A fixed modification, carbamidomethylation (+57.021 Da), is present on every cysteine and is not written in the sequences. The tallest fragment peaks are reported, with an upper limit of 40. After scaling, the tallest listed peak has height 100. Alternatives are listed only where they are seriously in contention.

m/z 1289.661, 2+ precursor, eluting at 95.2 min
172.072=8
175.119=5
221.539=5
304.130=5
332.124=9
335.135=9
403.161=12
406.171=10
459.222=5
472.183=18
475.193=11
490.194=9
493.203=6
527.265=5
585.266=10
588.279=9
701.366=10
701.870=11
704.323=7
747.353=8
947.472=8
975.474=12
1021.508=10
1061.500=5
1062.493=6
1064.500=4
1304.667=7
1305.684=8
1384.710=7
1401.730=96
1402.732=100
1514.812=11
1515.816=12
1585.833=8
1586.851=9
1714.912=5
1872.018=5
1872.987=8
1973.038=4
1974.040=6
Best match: (+43.01)-QYASLTGTQALPPLFSLGYHQSR (prob. 0.99)
Theoretical neutral mass: 2577.2976 Da
Share of listed intensity explained: 71%
Source protein: Neutral alpha-glucosidase AB (GANAB, Q14697)
Protein's organism: Homo sapiens
Neutral mass: 2577.307 Da
Annotated peaks:
- b1, 172.072
- y1, 175.119
- b2, 335.135
- b3, 406.171
- b4-H2O, 475.193
- b4, 493.203
- y4, 527.265
- b5-H2O, 588.279
- y12 2+, 701.366
- y12 2+ 13C, 701.870
- y6, 747.353
- y8, 947.472
- b10, 1064.500
- y11, 1304.667
- y12-NH3, 1384.710
- y12, 1401.730
- y12 13C, 1402.732
- y13, 1514.812
- y13 13C, 1515.816
- y14, 1585.833
- y18, 1973.038
- y18 13C, 1974.040

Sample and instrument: Sample species: Homo sapiens. Digestion: trypsin. Frag. method: HCD.